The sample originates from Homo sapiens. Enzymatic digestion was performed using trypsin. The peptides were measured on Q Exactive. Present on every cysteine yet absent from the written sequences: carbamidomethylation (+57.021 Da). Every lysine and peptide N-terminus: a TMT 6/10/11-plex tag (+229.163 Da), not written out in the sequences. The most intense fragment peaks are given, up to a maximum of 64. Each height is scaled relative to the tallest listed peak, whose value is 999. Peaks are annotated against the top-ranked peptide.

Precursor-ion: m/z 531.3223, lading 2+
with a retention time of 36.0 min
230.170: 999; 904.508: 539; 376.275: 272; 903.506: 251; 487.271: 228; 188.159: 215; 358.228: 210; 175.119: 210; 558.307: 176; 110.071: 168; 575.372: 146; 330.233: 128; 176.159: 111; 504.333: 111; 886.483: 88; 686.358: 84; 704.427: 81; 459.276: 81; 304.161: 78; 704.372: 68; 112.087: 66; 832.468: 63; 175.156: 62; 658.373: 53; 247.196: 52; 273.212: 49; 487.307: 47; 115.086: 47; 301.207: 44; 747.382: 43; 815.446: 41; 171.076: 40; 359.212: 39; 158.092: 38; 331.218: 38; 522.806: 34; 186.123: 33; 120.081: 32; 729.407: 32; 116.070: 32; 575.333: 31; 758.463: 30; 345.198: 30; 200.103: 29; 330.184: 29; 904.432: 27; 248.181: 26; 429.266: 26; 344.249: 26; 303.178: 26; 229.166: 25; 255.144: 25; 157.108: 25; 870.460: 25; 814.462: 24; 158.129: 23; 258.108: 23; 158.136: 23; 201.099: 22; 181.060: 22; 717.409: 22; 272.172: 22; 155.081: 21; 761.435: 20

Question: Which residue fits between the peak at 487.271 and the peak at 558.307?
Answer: The residue matching the gap of 71.036 is alanine (A), residue mass 71.037.

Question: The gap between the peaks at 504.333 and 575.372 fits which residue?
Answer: That is a gap of 71.039, so it matches alanine (A) (residue mass 71.037).

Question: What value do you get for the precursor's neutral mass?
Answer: 1060.630 Da [(m/z − 1.00728) × 2].

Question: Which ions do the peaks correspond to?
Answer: 200.103 [internal-AAG], 230.170 [cleaved tag], 258.108 [internal-AN(deam)A], 273.212 [a1+], 301.207 [b1+], 344.249 [a2+], 376.275 [y1+], 459.276 [a3+], 487.271 [b3+], 487.307 [y3-NH3+], 504.333 [y3+], 522.806 [prec-NH3++], 558.307 [b4+], 575.372 [y4+], 761.435 [y6+]

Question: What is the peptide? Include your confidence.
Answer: AAN(deam)AAGK - 95%

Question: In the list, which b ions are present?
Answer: b1, b3 and b4.

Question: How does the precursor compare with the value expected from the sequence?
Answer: A theoretical m/z of 531.3214 puts the error at +1.7 ppm.

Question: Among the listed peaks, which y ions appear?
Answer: y1, y3, y4 and y6.